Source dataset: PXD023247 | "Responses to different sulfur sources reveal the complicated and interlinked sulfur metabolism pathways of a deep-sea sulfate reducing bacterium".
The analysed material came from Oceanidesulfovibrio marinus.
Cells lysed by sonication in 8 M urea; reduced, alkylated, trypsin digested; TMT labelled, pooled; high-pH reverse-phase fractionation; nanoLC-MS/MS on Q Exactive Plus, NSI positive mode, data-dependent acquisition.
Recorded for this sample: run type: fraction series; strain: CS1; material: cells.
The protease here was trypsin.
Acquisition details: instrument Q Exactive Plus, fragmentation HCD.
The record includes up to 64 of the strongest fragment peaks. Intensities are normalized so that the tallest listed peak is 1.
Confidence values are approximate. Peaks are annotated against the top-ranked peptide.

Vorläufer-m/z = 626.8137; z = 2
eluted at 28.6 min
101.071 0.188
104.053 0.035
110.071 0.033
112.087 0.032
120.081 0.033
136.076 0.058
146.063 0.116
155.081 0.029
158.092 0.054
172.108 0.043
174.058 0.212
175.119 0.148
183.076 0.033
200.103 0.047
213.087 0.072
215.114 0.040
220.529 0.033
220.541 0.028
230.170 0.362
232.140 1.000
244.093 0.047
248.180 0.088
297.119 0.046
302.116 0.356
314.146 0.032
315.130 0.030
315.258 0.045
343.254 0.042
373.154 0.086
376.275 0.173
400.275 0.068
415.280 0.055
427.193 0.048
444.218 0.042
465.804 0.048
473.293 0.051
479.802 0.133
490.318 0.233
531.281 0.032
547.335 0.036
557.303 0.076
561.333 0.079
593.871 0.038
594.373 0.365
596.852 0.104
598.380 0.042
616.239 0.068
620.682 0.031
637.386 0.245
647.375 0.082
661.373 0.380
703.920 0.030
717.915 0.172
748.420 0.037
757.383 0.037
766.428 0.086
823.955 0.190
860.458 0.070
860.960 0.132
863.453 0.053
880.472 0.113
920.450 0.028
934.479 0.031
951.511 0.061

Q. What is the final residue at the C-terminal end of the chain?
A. That is lysine (K).

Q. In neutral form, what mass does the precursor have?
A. By the relation M = (m/z − 1.00728) × 2, M is 1251.613 Da.

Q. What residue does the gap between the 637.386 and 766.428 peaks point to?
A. Subtraction gives 129.042, which matches the residue mass of glutamate (E) (129.043).

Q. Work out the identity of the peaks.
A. 101.07 = imm Q, 104.05 = imm M, 120.08 = imm F, 146.06 = a1, 174.06 = b1, 230.17 = tag ion, 297.12 = int(ANE-H2O), 302.12 = b2, 314.15 = int(QAN), 315.13 = int(ANE), 373.15 = b3, 376.28 = y1, 473.29 = y2-NH3, 490.32 = y2, 531.28 = y7-H2O 2+, 616.24 = b5, 637.39 = y3, 748.42 = y4-H2O, 766.43 = y4, 863.45 = y5-NH3, 880.47 = y5, 934.48 = y6-NH3, 951.51 = y6

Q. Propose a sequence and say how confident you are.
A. (ac)-MQANEFNK(tmt)
Conf.: very strong
Likely interfering peptide: (tmt)-IK(tmt)EEYAELPDGR, 3+, precursor 626.68. Ions: 175.12 = y1, 232.14 = y2, 444.22 = y4, 557.30 = y5, 757.38 = y7, 920.45 = y8